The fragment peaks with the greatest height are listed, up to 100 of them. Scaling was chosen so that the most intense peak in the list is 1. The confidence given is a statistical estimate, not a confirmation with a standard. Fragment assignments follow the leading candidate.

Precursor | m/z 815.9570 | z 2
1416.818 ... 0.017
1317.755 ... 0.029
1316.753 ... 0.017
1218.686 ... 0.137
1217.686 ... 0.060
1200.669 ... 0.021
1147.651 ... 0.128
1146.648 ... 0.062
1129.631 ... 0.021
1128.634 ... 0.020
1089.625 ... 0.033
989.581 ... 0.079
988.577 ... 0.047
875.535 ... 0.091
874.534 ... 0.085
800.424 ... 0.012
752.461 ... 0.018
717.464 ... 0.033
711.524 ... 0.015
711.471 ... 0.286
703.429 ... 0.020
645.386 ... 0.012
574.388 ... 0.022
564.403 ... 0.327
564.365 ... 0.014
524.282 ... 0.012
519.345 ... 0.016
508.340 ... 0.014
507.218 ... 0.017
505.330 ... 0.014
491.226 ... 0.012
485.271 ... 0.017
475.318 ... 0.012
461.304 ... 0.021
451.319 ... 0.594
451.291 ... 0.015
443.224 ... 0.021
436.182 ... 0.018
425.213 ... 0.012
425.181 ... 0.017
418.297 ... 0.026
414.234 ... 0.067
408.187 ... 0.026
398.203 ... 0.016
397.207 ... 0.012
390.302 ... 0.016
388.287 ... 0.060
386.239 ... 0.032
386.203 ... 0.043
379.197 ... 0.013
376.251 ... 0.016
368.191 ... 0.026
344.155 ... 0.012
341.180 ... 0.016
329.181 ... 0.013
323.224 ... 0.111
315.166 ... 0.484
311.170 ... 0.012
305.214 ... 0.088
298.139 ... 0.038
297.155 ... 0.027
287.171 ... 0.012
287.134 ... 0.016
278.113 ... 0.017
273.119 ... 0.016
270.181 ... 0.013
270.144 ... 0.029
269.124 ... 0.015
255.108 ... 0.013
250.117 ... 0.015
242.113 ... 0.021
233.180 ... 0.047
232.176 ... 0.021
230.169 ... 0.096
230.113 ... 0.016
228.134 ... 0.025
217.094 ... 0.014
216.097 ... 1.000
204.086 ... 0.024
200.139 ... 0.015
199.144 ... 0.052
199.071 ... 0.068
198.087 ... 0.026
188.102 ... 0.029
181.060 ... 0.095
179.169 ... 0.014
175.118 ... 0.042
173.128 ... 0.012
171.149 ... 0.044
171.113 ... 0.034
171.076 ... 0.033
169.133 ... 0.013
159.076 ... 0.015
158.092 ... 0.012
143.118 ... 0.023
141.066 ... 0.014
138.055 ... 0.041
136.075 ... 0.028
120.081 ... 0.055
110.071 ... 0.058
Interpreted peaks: 216.097 (b2); 451.319 (y1); 315.166 (b3); 564.403 (y2); 711.471 (y3); 875.535 (y4 M+1); 305.214 (intact tag); 874.534 (y4); 199.071 (b2-NH3); 414.234 (b4); 1146.648 (y7); 1217.686 (y8); 120.081 (imm F); 199.144 (int(VV)); 988.577 (y5); 171.149 (int(VV-CO)); 298.139 (b3-NH3); 171.113 (int(VA)); 1089.625 (y6); 386.239 (a4); 188.102 (a2); 136.075 (imm Y); 297.155 (b3-H2O); 198.087 (b2-H2O); 228.134 (int(QV)); 143.118 (int(VA-CO)); 1129.631 (y7-H2O M+1); 1128.634 (y7-H2O); 436.182 (int(GTNY)); 485.271 (b5); 425.181 (int(NYF)); 1316.753 (y9); 278.113 (int(NY)); 273.119 (int(GTN)); 230.113 (int(AGT)); 159.076 (int(GT)); 200.139 (int(QV-CO)); 250.117 (int(NY-CO)); 141.066 (int(GT-H2O)); 329.181 (int(VAGT)); 255.108 (int(GTN-H2O)); 270.181 (int(VVA)); 344.155 (int(AGTN)); 524.282 (b6-H2O); 287.171 (a3); 397.207 (b4-NH3)
Potential peptides: {"SQVVAGTNYFIK[TMTpro]": "99%"}
PTMs: a TMTpro tag on K12
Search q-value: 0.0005
Organism: Homo sapiens

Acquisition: Biological source: Homo sapiens. The peptides result from digestion with trypsin. Instrument used: Orbitrap Exploris 480. Fragmentation used: HCD.